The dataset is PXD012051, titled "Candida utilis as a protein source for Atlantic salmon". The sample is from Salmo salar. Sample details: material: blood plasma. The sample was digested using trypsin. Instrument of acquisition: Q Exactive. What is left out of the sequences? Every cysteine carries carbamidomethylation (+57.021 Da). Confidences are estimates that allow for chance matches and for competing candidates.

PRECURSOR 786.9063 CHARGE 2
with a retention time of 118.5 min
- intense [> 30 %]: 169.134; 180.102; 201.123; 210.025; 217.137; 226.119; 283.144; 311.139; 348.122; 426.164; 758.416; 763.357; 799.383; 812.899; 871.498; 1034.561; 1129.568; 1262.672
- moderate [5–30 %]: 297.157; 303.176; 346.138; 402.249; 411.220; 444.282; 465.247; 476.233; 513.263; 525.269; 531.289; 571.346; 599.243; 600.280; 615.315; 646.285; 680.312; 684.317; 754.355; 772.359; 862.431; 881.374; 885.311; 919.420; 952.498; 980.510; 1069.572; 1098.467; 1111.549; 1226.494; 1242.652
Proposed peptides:
#1 YFDLYINLEVAGR (firm, 99%)
Mods: none | Mass error: -0.2 ppm | Matched intensity: 31% | From protein: Complement C3 (LOC106605128, A0ABM3ETF7) | Residues: 1290-1302 | Stretches of unproven order: Y1-F2, N7-L8, A11-R13
Peak annotations: 283.144 is a2, 1034.561 is y9, 871.498 is y8, 426.164 is b3, 758.416 is y7, 311.139 is b2, 1262.672 is y11, 531.289 is y5, 303.176 is y3, 402.249 is y4